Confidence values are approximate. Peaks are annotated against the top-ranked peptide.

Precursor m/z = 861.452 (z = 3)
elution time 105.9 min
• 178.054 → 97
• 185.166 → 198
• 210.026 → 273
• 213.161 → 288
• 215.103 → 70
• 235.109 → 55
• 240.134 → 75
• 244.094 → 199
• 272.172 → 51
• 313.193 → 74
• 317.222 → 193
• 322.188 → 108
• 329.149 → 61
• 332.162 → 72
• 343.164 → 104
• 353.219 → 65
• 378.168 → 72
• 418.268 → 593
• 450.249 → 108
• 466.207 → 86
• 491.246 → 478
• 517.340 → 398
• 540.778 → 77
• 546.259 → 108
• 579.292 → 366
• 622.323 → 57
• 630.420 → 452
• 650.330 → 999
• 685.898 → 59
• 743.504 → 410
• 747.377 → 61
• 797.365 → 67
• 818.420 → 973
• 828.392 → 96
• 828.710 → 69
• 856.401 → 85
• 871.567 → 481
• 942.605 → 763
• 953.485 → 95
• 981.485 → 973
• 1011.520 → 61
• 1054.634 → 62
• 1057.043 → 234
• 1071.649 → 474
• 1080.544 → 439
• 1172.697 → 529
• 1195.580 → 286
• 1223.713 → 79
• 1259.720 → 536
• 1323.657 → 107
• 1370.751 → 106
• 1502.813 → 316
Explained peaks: 650.330 b6, 981.485 b9, 818.420 b8, 942.605 y9, 418.268 y4, 1259.720 y12, 1172.697 y11, 871.567 y8, 491.246 b9++, 1071.649 y10, 630.420 y6, 1080.544 b10, 743.504 y7, 517.340 y5, 579.292 b5, 1502.813 y14, 213.161 LV internal, 1195.580 b11, 244.094 DQ internal, 185.166 LV-CO internal, 317.222 y3, 450.249 b4, 322.188 b3, 546.259 PAYVD internal, 1323.657 b12, 1370.751 y13-NH3, 343.164 VDQ internal, 953.485 a9, 466.207 HQEA internal, 856.401 b16++, 540.778 b10++, 240.134 APA internal, 378.168 YVD internal, 332.162 PAY internal, 215.103 VD internal, 329.149 QEA internal, 747.377 b7, 235.109 AY internal
Peptide call: AIHQEAPAYVDQSTEAQILVTGIK [firm]
Molecular formula: C114H184N30O38 | Monoisotopic mass: 2581.3388 Da | Intensity explained: 90% | Bond coverage: 19 of 23 | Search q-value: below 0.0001

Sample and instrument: Proteolysis: trypsin. The experiment used Q Exactive as its mass spectrometer.